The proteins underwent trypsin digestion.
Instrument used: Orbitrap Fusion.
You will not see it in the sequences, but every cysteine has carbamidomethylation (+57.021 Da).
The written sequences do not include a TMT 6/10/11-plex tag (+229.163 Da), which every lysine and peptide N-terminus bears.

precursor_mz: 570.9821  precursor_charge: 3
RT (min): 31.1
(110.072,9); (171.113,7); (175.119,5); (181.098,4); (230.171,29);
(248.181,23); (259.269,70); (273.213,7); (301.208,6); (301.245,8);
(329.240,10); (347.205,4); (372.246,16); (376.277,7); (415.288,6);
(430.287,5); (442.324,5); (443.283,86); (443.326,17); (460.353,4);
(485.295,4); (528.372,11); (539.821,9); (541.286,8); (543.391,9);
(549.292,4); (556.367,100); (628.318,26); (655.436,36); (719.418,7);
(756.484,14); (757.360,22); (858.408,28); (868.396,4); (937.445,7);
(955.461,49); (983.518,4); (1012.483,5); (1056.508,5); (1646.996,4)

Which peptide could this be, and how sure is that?
AAAIVTPTESGHTAR (99%)

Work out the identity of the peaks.
556.367 is b4 | 443.283 is b3 | 955.461 is y9 | 655.436 is b5 | 230.171 is tag ion | 858.408 is y8 | 628.318 is y6 | 757.360 is y7 | 372.246 is b2 | 756.484 is b6 | 528.372 is a4 | 110.072 is immonium H | 541.286 is y5 | 937.445 is y9-H2O | 273.213 is a1 | 301.208 is b1 | 415.288 is a3 | 1056.508 is y10 | 175.119 is y1 | 347.205 is y3

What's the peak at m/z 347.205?
Identity of m/z 347.205: y3 - the last 3 residues (TAR), charge 1+.

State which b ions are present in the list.
b1, b2, b3, b4, b5 and b6.